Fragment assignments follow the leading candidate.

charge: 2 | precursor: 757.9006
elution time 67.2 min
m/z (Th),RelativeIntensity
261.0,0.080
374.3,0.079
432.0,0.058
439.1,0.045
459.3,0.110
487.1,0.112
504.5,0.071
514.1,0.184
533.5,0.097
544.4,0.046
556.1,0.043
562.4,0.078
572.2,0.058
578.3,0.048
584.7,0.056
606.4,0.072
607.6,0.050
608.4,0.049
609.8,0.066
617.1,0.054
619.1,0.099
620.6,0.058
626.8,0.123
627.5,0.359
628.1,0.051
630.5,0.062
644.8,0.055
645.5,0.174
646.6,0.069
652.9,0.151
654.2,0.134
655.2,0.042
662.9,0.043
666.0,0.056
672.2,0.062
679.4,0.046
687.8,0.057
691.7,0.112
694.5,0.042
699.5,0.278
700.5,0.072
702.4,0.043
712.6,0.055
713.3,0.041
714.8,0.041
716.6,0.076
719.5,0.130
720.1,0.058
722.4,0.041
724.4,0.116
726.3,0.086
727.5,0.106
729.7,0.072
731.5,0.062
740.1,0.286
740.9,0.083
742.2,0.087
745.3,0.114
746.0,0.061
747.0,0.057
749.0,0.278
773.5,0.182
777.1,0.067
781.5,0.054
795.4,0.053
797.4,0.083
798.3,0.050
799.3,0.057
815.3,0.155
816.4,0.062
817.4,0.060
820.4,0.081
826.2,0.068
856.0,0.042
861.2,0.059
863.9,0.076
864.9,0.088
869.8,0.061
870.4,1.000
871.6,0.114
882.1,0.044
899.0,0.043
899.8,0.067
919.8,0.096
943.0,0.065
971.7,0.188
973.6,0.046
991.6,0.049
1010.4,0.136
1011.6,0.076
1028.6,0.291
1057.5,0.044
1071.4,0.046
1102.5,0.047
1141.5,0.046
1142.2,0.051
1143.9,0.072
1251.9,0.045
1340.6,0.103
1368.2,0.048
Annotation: y(6) 716.6, y(7) +G 773.5, y(8) +P 870.4, y(9) +T 971.7, y(10) +G 1028.6, b(2) +LF 261.0, b(3) +L 374.3, b(5) +LG 544.4, b(6) +T 645.5, b(13) 1340.6, b(6)-H2O 627.5, b(7)-H2O 724.4, b(8)-H2O 781.5, a(4) 459.3, y(12)-H2O²⁺ or y(5) 619.1, parent-H2O²⁺ 749.0, b(6) M+1 646.6, y(8) M+1 871.6
Assignment: LFLLGTPGPEDEAR, 99%
Modifications: none
Calculated mass: 1513.7777 Da
Error: +5.9 ppm
Explained intensity: 36%
Backbone bonds with an ion: 8 of 13
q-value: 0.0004
Taxon: Homo sapiens
Measured neutral mass: 1513.787 Da
Residues whose order the peaks leave open: L1-F2, P9-A13

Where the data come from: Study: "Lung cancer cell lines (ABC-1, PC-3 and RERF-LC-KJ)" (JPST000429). In terms of species, the sample is from Homo sapiens. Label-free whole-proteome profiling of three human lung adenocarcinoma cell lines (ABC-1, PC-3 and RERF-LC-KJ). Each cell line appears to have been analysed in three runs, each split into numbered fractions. Proteins were proteolysed with trypsin. Which instrument and fragmentation? LTQ Orbitrap and CID. Fragment masses are of low resolution, good to about 0.5 m/z.